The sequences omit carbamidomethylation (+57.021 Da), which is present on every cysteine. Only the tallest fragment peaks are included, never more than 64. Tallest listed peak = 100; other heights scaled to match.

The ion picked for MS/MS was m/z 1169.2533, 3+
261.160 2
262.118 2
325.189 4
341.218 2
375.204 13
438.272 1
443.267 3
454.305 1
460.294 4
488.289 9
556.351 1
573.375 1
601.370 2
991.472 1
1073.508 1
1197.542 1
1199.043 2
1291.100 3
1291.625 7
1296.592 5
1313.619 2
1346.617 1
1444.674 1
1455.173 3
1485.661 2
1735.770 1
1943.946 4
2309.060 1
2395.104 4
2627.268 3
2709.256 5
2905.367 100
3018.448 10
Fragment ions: y16++ = 991.472 | y19 +SYY = 2395.104 | y21++ +SV = 1291.100 | y22 +Q = 2709.256 | y24 +PV = 2905.367 | y25 +L = 3018.448 | b2 +IF = 261.160 | b3 +N = 375.204 | b4 +L = 488.289 | b5 +L = 601.370 | y22-NH3++ = 1346.617 | y24-NH3++ = 1444.674 | a4 = 460.294 | a5 = 573.375 | int(FN) = 262.118 | int(PVQ) = 325.189 | int(NLL) = 341.218 | int(NLLP) = 438.272
Match: IFNLLPVQSVSYYPYSVEDEQACLYVRPR
Reliability: 90%
Competing matches: nothing close
Formula: C161H241N39O47S | Error: -0.2 ppm | Intensity explained: 81% | Bond coverage: 8 of 28 | Precursor neutral mass: 3504.738 Da | Order not shown by the fragments: I1-F2, P6-V7, S9-V10, S11-Y13, P14-R29

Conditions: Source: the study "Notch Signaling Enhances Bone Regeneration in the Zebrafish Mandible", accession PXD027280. The sample under study is from Danio rerio. Sample details: material: regenerating mandible tissue. Digestion enzyme: trypsin. Instrument for these spectra: Q Exactive HF. Multiply charged fragments may be listed at their singly charged m/z, since the data were charge-deconvoluted.